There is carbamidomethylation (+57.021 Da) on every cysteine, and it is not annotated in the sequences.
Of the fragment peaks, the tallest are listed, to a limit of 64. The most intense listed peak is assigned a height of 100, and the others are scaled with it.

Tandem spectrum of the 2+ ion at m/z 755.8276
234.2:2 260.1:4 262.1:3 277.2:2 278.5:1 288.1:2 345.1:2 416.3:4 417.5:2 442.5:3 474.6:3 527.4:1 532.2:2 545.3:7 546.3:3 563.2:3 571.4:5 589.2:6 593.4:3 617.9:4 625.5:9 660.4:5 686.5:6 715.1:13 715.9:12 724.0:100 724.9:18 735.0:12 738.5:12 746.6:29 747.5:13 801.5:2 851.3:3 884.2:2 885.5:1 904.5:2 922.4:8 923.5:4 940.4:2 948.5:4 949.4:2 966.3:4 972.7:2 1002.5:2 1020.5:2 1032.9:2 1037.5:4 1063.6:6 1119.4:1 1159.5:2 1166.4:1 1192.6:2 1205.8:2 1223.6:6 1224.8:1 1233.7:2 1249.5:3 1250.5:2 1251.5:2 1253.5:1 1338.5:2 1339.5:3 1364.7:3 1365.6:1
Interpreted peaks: 416.3 [y3 +RLK], 545.3 [y4 +E], 660.4 [y5 +D], 922.4 [y7 +M(ox)D], 1037.5 [y8 +D], 1223.6 [y10 +GE], 345.1 [b3 +(+26)-NFG], 589.2 [b5 +ED], 851.3 [b7 +M(ox)D], 966.3 [b8 +D], 1364.7 [b11 +ERL], 904.5 [y7-H2O], 746.6 [precursor-H2O(2+)], 546.3 [y4 M+1], 923.5 [y7 M+1], 1365.6 [b11 M+1]
Peptide call: (+26)-NFGEDM(ox)DDERLK
Certainty: 0.70
Lower-ranked matches: something else 0.30

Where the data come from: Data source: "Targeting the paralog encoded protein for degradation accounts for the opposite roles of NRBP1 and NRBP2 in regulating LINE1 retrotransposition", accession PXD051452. Derived from Homo sapiens. Sample details: strain: MCF-7; material: cells; extract: immunoprecipitate, in-gel trypsin digest. Proteins were digested with trypsin. Fragment masses are of low resolution, good to about 0.5 m/z.